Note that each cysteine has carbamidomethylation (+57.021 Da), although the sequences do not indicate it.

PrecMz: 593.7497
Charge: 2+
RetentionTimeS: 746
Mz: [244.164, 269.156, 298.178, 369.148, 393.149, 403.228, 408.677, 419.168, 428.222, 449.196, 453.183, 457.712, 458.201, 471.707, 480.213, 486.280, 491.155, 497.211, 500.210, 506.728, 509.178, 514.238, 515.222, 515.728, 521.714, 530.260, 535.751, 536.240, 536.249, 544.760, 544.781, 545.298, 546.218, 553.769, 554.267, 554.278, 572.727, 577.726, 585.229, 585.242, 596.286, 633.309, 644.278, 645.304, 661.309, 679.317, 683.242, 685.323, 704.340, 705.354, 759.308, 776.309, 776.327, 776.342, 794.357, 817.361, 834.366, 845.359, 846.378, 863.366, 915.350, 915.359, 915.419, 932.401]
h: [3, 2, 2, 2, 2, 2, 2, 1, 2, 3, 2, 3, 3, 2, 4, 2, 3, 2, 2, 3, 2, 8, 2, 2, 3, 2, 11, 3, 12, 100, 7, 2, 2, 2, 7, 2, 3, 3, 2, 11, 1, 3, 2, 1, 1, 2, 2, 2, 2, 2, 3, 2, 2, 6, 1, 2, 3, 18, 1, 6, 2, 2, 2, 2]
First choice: RDNQFDS(ph)PK (99%)
PTMs: phosphorylation on S7 | Formula: C46H72N15O20P | Share of listed intensity explained: 52% | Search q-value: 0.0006 | Source protein: Insulin receptor substrate 4 (IRS4, O14654) | Species: Homo sapiens | Residues the ladder does not order: R1-D2, N3-Q4, P8-K9
What each peak is:
- p-H3PO4^2, 544.760
- b7-H3PO4, 845.359
- b4, 514.238
- b6-NH3, 759.308
- y2, 244.164
- a5, 633.309
- p-NH3^2, 585.229
- b8-H3PO4^2, 471.707
- b6, 776.327
- y3-H2O, 393.149
- b3-NH3, 369.148
- y4-H3PO4, 428.222
- b4-NH3, 497.211
- b5-NH3, 644.278
- y8-H3PO4, 932.401
- y7, 915.359
- b5, 661.309

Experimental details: This sample is of Homo sapiens origin. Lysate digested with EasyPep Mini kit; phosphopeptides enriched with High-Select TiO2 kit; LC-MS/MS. Recorded for this sample: strain: HEK293T; material: cell lysate; extract: TiO2 phosphopeptide enrichment. The protein sample was treated with trypsin for digestion.